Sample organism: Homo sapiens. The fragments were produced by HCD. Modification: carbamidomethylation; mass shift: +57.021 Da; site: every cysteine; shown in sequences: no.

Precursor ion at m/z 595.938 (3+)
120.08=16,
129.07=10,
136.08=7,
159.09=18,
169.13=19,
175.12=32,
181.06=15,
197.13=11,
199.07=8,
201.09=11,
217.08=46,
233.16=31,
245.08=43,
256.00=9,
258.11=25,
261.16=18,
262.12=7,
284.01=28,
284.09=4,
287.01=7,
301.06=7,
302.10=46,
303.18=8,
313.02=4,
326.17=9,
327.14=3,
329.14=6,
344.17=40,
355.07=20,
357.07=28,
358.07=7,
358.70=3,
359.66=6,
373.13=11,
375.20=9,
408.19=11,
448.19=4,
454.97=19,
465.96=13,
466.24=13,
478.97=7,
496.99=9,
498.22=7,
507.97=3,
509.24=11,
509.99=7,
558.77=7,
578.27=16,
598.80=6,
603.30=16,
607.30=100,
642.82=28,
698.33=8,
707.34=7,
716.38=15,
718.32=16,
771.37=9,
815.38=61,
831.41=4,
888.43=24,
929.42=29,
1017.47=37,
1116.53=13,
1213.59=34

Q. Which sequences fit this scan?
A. DEGAEAPVEGDIHYQR [near certain, 99%]

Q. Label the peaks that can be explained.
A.
129.07,int GA
136.08,imm. Y
169.13,int PV-CO
175.12,y1
197.13,int PV
201.09,int AE
217.08,a2
245.08,b2
258.11,int EGA
284.09,b3-H2O
302.10,b3
303.18,y2
326.17,int PVE
329.14,int GAEA
358.70,y5++
373.13,b4
466.24,y3
498.22,int PVEGD
509.24,y8++
558.77,y9++
603.30,y4
607.30,y10++
642.82,y11++
698.33,y12-H2O++
707.34,y12++
716.38,y5
771.37,y14++
831.41,y6
888.43,y7
1017.47,y8
1116.53,y9
1213.59,y10

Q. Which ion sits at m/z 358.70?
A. The peak at m/z 358.70 comes from y5++, that is, the last 5 residues (IHYQR), charge 2+.

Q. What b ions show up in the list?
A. b2, b3 and b4.